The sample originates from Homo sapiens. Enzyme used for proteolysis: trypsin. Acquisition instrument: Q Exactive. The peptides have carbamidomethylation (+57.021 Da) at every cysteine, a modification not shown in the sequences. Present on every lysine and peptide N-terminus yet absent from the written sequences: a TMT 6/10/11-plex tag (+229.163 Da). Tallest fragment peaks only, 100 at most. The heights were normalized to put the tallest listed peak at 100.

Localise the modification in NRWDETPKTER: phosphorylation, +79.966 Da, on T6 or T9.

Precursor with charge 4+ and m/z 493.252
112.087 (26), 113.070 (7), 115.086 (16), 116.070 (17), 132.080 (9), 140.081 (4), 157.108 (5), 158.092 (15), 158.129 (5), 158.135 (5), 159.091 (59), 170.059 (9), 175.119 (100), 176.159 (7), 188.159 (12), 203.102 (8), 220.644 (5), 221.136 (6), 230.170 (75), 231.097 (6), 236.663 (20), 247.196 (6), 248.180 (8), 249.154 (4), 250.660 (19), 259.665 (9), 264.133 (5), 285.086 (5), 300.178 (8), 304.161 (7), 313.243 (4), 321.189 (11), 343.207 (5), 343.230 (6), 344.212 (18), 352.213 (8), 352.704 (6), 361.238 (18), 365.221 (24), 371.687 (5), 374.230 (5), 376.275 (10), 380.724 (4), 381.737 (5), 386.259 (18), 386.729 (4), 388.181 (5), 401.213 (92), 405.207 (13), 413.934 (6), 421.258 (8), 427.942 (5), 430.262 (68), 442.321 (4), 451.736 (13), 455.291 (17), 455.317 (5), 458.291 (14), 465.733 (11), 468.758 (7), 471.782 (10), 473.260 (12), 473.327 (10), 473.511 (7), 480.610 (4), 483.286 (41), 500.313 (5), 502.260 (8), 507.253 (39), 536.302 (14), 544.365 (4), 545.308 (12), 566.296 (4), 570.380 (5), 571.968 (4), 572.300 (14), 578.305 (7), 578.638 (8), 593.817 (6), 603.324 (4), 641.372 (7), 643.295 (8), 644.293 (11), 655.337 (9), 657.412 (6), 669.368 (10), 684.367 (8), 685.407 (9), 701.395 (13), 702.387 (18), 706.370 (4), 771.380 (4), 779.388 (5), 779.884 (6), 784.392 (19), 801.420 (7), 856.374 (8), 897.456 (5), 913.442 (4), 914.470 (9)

Ion evidence (y4++ at 381.737, y3 at 405.207 and y5++ at 430.262) fits T6, not T9. Site = T6; peptide = NRWDET(ph)PKTER.

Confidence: very high, 99%
Ion assignments:
175.119: y1
304.161: y2
405.207: y3
381.737: y4++
430.262: y5++
344.212: b1
500.313: b2
250.660: b2++
801.420: b4
401.213: b4++
465.733: b5++
157.108: y1-H2O
158.092: y1-NH3
388.181: y3-NH3
421.258: y5-H2O++
471.782: y6-H3PO4++
536.302: y7-H3PO4++
593.817: y8-H3PO4++
483.286: b2-NH3
669.368: b3-NH3
784.392: b4-NH3
913.442: b5-NH3
507.253: b6-H3PO4++
468.758: p-H3PO4++++
203.102: internal TE-CO
231.097: internal TE
455.317: internal PK
685.407: internal PKTE
112.087: Imm-R-NH3
159.091: Imm-W
230.170: tag ion